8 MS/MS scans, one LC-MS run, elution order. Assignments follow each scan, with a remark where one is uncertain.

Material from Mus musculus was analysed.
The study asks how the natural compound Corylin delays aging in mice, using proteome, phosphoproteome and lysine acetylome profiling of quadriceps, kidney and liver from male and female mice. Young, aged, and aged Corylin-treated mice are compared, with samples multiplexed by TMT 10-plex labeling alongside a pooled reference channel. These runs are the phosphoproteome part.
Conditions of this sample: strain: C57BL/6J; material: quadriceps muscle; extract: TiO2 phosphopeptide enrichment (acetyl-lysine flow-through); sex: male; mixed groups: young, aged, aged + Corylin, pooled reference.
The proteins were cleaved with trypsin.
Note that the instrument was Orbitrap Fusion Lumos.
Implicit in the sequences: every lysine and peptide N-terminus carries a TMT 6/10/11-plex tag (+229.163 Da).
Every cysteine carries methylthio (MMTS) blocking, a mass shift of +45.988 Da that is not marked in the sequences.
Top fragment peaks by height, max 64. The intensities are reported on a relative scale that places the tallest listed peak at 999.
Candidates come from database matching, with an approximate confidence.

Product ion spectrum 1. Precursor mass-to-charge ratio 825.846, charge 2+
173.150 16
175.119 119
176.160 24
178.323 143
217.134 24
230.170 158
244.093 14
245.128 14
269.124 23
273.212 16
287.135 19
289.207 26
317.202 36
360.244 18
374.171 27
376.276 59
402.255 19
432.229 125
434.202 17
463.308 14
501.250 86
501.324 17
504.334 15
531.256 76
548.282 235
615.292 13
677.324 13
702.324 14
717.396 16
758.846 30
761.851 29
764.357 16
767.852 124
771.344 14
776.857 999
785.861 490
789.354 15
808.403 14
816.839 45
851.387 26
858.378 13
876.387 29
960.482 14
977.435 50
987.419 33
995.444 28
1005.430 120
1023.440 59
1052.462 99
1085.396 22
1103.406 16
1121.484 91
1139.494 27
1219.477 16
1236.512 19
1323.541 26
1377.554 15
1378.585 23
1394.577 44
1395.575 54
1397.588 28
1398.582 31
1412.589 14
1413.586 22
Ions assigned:
- 175.119: y1
- 548.282: y4
- 677.324: y5
- 764.357: y6
- 851.387: y7
- 995.444: y9
- 1052.462: y10
- 317.202: b1
- 432.229: b2
- 1103.406: b9
- 287.135: y2-NH3
- 434.202: y3-NH3
- 531.256: y4-NH3
- 374.171: y6-NH3^2+
- 977.435: y9-H2O
- 1121.484: y11-H3PO4
- 1236.512: y12-H3PO4
- 501.250: b3-H3PO4
- 615.292: b5-H3PO4
- 702.324: b6-H3PO4
- 789.354: b7-H3PO4
- 876.387: b8-H3PO4
- 1005.430: b9-H3PO4
- 1085.396: b9-H2O
- 1378.585: b12-H3PO4
- 289.207: a1
- 776.857: p-H3PO4^2+
- 816.839: p-H2O^2+
- 217.134: PF-CO internal
- 245.128: PF internal
- 230.170: cleaved tag
Proposed peptide: SDS(+79.97)GGSSSEPFER
Reliability: 99%
Calculated mass: 1649.6773 Da | Order not fixed by the main ion series: G5-S6, P10-E12

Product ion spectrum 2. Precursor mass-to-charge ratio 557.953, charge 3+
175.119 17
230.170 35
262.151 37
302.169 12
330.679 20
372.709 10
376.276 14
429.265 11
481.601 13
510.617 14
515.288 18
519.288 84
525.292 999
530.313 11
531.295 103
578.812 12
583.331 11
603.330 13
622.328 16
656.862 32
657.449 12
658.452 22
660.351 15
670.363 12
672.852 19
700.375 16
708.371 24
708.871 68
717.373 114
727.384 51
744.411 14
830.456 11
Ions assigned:
- 175.119: y1
- 262.151: y2
- 603.330: b5
- 660.351: b6
- 717.373: b7
- 830.456: b8
- 744.411: y7-H3PO4
- 372.709: y7-H3PO4^2+
- 578.812: y13-H3PO4^2+
- 622.328: y14-H3PO4^2+
- 656.862: b13-H3PO4^2+
- 700.375: b14-H3PO4^2+
- 525.292: p-H3PO4^3+
- 230.170: cleaved tag
Proposed peptide: TSGGAGGLGS(+79.97)LRSSR
Reliability: 50%
Also possible: TSGGAGGLGSLRS(+79.97)SR (prob. 45%)
Too few site-determining ions to place the modification firmly.

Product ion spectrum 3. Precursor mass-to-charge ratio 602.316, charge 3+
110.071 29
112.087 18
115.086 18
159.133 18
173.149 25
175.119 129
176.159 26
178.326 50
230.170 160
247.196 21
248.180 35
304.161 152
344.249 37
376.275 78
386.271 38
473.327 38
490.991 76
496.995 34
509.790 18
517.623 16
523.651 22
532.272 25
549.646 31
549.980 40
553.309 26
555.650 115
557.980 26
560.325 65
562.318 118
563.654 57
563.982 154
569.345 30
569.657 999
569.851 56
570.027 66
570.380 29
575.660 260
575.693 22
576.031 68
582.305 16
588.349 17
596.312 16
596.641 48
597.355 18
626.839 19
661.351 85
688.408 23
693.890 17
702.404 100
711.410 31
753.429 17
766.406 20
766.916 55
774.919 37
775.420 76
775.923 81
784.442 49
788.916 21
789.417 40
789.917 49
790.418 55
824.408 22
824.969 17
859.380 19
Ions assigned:
- 175.119: y1
- 304.161: y2
- 532.272: y4
- 509.790: y6^2+
- 553.309: y7^2+
- 626.839: y8^2+
- 386.271: b1
- 661.351: y9-H3PO4^2+
- 588.349: b6-H3PO4^2+
- 702.404: b8-H3PO4^2+
- 569.657: p-H3PO4^3+
- 596.312: p-H2O^3+
- 596.641: p-NH3^3+
- 112.087: immonium R-NH3
- 230.170: cleaved tag
Proposed peptide: RS(+79.97)FSKEVEER
Reliability: 90%
Also possible: RSFS(+79.97)KEVEER (prob. 10%)
Too few site-determining ions to place the modification firmly.
Calculated mass: 1803.9286 Da | Order not fixed by the main ion series: K5-E6, V7-E8

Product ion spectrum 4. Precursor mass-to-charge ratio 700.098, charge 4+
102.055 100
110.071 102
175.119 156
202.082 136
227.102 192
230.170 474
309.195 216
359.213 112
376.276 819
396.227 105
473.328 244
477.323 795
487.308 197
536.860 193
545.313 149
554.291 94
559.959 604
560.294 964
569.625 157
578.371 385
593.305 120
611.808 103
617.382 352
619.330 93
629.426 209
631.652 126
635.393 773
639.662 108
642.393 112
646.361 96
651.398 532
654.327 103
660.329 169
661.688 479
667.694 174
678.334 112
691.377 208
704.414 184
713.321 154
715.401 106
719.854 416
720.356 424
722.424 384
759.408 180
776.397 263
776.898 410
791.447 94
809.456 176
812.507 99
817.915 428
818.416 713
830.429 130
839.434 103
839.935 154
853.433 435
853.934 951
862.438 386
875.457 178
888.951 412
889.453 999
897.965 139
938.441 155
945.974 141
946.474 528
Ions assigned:
- 376.276: y1
- 477.323: y2
- 578.371: y3
- 635.393: y4
- 722.424: y5
- 809.456: y6
- 359.213: b1
- 545.313: b3
- 646.361: b4
- 862.438: b6
- 719.854: b11^2+
- 776.397: b12^2+
- 617.382: y4-H2O
- 309.195: y4-H2O^2+
- 704.414: y5-H2O
- 791.447: y6-H2O
- 396.227: y6-H2O^2+
- 817.915: b13-H3PO4^2+
- 853.433: b14-H3PO4^2+
- 888.951: b15-H3PO4^2+
- 945.974: b16-H3PO4^2+
- 102.055: immonium E
- 230.170: cleaved tag
- 720.356: b11^2+ 13C
- 776.898: b12^2+ 13C
- 818.416: b13-H3PO4^2+ 13C
Proposed peptide: ESVTTDAGRYEIT(+79.97)AANSSGTTK
Reliability: 99%
Calculated mass: 2796.3584 Da | Order not fixed by the main ion series: S2-V3, T5-D6, A7-E11, T13-N16

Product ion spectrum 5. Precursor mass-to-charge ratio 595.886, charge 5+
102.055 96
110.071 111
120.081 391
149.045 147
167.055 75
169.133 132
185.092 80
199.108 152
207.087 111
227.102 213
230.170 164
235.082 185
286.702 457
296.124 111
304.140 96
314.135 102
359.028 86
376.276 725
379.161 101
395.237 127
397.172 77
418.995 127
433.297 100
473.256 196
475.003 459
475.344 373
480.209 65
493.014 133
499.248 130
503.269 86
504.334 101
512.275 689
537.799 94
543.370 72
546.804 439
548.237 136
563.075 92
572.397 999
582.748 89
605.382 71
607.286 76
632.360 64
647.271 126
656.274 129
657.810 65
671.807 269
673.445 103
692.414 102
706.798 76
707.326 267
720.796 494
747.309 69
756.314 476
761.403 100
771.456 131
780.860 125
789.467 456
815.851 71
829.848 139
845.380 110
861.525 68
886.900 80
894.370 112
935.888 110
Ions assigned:
- 376.276: y1
- 475.344: y2
- 572.397: y3
- 286.702: y3^2+
- 673.445: y4
- 861.525: y6
- 473.256: b2
- 548.237: b7^2+
- 656.274: b9^2+
- 720.796: b10^2+
- 756.314: b11^2+
- 829.848: b12^2+
- 894.370: b13^2+
- 499.248: b7-H3PO4^2+
- 582.748: b8-H2O^2+
- 607.286: b9-H3PO4^2+
- 647.271: b9-H2O^2+
- 671.807: b10-H3PO4^2+
- 707.326: b11-H3PO4^2+
- 747.309: b11-H2O^2+
- 780.860: b12-H3PO4^2+
- 845.380: b13-H3PO4^2+
- 935.888: b14-H2O^2+
- 199.108: TP internal
- 227.102: EP internal
- 296.124: PES-H2O internal
- 314.135: PES internal
- 102.055: immonium E
- 120.081: immonium F
- 230.170: cleaved tag
Proposed peptide: NEPRSS(+79.97)DSEEAFETPESTTPVK
Reliability: 50%
Also possible: NEPRS(+79.97)SDSEEAFETPESTTPVK (prob. 45%)
Too few site-determining ions to place the modification firmly.

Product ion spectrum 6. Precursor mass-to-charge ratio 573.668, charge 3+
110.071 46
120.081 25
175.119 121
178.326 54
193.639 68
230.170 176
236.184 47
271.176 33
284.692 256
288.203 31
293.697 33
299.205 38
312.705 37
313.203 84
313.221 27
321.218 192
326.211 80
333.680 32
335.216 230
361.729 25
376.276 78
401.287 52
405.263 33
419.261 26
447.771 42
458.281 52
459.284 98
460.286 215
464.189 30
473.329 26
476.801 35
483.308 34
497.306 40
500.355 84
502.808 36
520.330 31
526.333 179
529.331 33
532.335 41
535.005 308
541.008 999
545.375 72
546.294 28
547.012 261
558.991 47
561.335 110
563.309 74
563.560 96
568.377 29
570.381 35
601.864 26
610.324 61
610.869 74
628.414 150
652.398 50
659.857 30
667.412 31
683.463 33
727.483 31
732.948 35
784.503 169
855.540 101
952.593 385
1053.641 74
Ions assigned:
- 175.119: y1
- 288.203: y2
- 401.287: y3
- 500.355: y4
- 628.414: y5
- 727.483: y6
- 784.503: y7
- 855.540: y8
- 952.593: y9
- 476.801: y9^2+
- 1053.641: y10
- 193.639: b1^2+
- 333.680: b3^2+
- 546.294: b8^2+
- 610.324: b9^2+
- 659.857: b10^2+
- 271.176: y2-NH3
- 568.377: b3-H3PO4
- 284.692: b3-H3PO4^2+
- 335.216: b4-H3PO4^2+
- 419.261: b6-H3PO4^2+
- 447.771: b7-H3PO4^2+
- 497.306: b8-H3PO4^2+
- 561.335: b9-H3PO4^2+
- 610.869: b10-H3PO4^2+
- 667.412: b11-H3PO4^2+
- 541.008: p-H3PO4^3+
- 230.170: cleaved tag
Proposed peptide: RLS(+79.97)TPAGVQVILR
Reliability: 98%
Calculated mass: 1717.9807 Da | Order not fixed by the main ion series: L2-S3

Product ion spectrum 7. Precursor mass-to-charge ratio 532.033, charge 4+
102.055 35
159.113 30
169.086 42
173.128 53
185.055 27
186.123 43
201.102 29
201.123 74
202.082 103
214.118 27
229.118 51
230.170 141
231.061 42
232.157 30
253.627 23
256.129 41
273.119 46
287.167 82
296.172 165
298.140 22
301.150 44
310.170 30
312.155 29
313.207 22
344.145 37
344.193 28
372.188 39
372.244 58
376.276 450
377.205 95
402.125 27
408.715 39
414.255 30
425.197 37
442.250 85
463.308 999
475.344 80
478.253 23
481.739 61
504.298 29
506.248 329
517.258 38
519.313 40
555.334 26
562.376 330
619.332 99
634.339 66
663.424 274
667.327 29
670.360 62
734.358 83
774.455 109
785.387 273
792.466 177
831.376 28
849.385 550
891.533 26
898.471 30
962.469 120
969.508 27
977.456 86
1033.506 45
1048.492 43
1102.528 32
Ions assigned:
- 376.276: y1
- 463.308: y2
- 232.157: y2^2+
- 562.376: y3
- 663.424: y4
- 792.466: y5
- 891.533: y6
- 377.205: b1
- 506.248: b2
- 619.332: b3
- 734.358: b4
- 849.385: b5
- 962.469: b6
- 1033.506: b7
- 774.455: y5-H2O
- 442.250: b2-CH4SO
- 555.334: b3-CH4SO
- 670.360: b4-CH4SO
- 785.387: b5-CH4SO
- 831.376: b5-H2O
- 898.471: b6-CH4SO
- 969.508: b7-CH4SO
- 1102.528: b8-H2O
- 478.253: a2
- 173.128: TV-CO internal
- 186.123: NV-CO internal
- 201.123: TV internal
- 202.082: SN internal
- 214.118: NV internal
- 229.118: ID internal
- 231.061: DD internal
- 273.119: ASN internal
- 301.150: SNV internal
- 344.145: IDD internal
- 372.188: ASNV internal
- 102.055: immonium E
- 230.170: cleaved tag
Proposed peptide: M(+15.99)EIDDLASNVETVSK
Reliability: 99%
Calculated mass: 2124.1026 Da | Order not fixed by the main ion series: S8-N9

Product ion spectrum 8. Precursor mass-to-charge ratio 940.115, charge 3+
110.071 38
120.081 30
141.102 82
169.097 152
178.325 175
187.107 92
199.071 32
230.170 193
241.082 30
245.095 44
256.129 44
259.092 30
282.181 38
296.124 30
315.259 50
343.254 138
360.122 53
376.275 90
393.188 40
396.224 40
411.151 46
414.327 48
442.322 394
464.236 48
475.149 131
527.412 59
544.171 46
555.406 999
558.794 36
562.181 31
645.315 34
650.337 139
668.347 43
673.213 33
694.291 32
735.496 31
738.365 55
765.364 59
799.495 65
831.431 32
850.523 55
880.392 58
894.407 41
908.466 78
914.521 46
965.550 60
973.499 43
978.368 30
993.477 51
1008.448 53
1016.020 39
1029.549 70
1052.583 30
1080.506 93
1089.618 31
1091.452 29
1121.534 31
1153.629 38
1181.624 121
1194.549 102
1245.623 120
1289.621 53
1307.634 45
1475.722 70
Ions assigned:
- 187.107: y2
- 978.368: y8
- 1091.452: y9
- 343.254: b1
- 442.322: b2
- 555.406: b3
- 799.495: b5
- 914.521: b6
- 1029.549: b7
- 1245.623: b9
- 169.097: y2-H2O
- 256.129: y3-H3PO4
- 393.188: y4-H3PO4
- 650.337: y6-H3PO4
- 765.364: y7-H3PO4
- 880.392: y8-H3PO4
- 993.477: y9-H3PO4
- 1080.506: y10-H3PO4
- 1194.549: y11-H3PO4
- 1307.634: y12-H3PO4
- 1475.722: y14-H3PO4
- 738.365: y14-H3PO4^2+
- 735.496: b5-CH4SO
- 850.523: b6-CH4SO
- 965.550: b7-CH4SO
- 1052.583: b8-CH4SO
- 1181.624: b9-CH4SO
- 315.259: a1
- 414.327: a2
- 527.412: a3
- 245.095: PM(+15.99) internal
- 282.181: PAL internal
- 360.122: PM(+15.99)D internal
- 396.224: PALN internal
- 475.149: PM(+15.99)DD internal
- 562.181: PM(+15.99)DDS internal
- 110.071: immonium H
- 230.170: cleaved tag
Proposed peptide: LVLPM(+15.99)DDSEPALNSLDDTRHS(+79.97)PA
Reliability: 95%
Calculated mass: 2817.3095 Da | Order not fixed by the main ion series: P4-M5, S8-E9, P10-S14, D16-S21, P22-A23